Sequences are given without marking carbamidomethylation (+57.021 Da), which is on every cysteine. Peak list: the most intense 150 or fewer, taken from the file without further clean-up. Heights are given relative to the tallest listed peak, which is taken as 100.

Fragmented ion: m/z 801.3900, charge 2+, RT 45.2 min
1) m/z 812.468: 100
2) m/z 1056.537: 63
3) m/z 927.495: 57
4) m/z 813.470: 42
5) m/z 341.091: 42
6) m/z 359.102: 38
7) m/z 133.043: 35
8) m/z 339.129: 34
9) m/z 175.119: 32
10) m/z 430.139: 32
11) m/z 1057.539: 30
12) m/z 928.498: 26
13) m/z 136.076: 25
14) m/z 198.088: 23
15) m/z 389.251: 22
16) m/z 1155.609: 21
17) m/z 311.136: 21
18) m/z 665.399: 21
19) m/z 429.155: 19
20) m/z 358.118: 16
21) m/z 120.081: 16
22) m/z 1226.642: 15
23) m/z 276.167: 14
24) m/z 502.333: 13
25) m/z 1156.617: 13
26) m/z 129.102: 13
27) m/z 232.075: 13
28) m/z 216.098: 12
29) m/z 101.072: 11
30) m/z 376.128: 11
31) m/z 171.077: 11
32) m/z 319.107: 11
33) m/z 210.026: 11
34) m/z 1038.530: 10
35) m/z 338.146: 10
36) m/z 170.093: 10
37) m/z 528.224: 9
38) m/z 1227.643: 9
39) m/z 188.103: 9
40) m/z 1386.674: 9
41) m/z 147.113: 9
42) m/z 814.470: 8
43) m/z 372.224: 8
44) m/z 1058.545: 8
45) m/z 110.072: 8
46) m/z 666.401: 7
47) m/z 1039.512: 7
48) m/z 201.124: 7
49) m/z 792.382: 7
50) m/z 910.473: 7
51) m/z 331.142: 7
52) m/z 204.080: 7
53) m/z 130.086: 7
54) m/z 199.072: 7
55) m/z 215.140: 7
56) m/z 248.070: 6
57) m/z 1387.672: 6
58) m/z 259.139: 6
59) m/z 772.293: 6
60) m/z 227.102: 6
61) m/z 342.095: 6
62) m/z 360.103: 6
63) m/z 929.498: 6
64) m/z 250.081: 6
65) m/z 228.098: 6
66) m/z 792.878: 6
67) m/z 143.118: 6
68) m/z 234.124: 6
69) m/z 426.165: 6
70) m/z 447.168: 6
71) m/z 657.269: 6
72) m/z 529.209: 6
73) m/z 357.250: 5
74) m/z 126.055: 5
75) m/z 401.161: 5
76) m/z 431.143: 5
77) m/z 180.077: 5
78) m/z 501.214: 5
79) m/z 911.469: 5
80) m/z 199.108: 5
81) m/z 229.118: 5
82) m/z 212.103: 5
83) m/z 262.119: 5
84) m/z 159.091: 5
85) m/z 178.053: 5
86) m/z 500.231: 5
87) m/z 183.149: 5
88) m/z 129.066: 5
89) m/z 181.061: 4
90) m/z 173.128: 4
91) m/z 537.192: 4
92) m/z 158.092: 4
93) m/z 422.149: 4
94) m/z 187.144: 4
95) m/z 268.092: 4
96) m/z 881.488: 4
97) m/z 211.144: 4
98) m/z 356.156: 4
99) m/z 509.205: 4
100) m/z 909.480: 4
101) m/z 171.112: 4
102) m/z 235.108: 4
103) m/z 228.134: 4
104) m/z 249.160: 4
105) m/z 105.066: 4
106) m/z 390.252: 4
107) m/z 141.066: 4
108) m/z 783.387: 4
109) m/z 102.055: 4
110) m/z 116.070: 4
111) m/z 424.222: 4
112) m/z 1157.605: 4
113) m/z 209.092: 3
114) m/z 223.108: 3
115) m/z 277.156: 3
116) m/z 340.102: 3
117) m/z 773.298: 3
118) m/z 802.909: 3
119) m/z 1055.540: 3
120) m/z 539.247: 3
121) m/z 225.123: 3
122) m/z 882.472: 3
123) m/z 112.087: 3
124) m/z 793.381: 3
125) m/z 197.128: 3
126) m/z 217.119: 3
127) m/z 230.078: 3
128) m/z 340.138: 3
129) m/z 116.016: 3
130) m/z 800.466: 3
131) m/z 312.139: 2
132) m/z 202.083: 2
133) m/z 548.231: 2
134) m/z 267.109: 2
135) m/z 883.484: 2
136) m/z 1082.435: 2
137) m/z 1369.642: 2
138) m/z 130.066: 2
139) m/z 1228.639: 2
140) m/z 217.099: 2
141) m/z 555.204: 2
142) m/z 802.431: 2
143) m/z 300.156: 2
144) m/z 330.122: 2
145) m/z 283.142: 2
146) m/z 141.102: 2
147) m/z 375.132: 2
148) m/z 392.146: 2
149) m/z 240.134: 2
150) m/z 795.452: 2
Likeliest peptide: QSCAVEN[+0.9840]FYILTR
Assignment confidence: strong, 90%
Theoretical neutral mass: 1600.7555 Da
Error: +6.2 ppm
Backbone bonds with an ion: 11 of 12
Peak assignments:
175.12 y1
276.17 y2
389.25 y3
502.33 y4
665.40 y5
812.47 y6
927.50 y7
1056.54 y8
1155.61 y9
1226.64 y10
1386.67 y11
216.10 b2
376.13 b3
447.17 b4
158.09 y1-NH3
259.14 y2-NH3
372.22 y3-NH3
909.48 y7-H2O
910.47 y7-NH3
1038.53 y8-H2O
1039.51 y8-NH3
1369.64 y11-NH3
198.09 b2-H2O
199.07 b2-NH3
358.12 b3-H2O
359.10 b3-NH3
429.16 b4-H2O
430.14 b4-NH3
528.22 b5-H2O
529.21 b5-NH3
657.27 b6-H2O
772.29 b7-H2O
1082.44 b9-H2O
101.07 a1
188.10 a2
792.38 precursor-H2O^2
143.12 internal-AV-CO
171.11 internal-AV
187.14 internal-LT-CO
197.13 internal-LT-H2O
201.12 internal-VE-CO
204.08 internal-CA-CO
215.14 internal-LT
229.12 internal-VE
232.08 internal-CA
248.07 internal-SC
249.16 internal-YI-CO
277.16 internal-YI
300.16 internal-AVE
319.11 internal-SCA
331.14 internal-CAV
392.15 internal-EN[+0.9840]F
424.22 internal-FYI
426.17 internal-N[+0.9840]FY
539.25 internal-N[+0.9840]FYI
102.06 immonium E
112.09 immonium R-NH3
120.08 immonium F
133.04 immonium C(cam)
136.08 immonium Y
217.10 b2 isotope
360.10 b3-NH3 isotope
390.25 y3 isotope
431.14 b4-NH3 isotope
666.40 y5 isotope
773.30 b7-H2O isotope
792.88 precursor-H2O^2 isotope
793.38 precursor-H2O^2 2nd isotope
813.47 y6 isotope
814.47 y6 2nd isotope
911.47 y7-NH3 isotope
928.50 y7 isotope
929.50 y7 2nd isotope
1057.54 y8 isotope
1058.55 y8 2nd isotope
1156.62 y9 isotope
1227.64 y10 isotope
1228.64 y10 2nd isotope
1387.67 y11 isotope

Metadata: Organism(s): Homo sapiens. Sample details: material: ejaculated spermatozoa. Proteins were cut into peptides with trypsin. Fragmentation mode: HCD.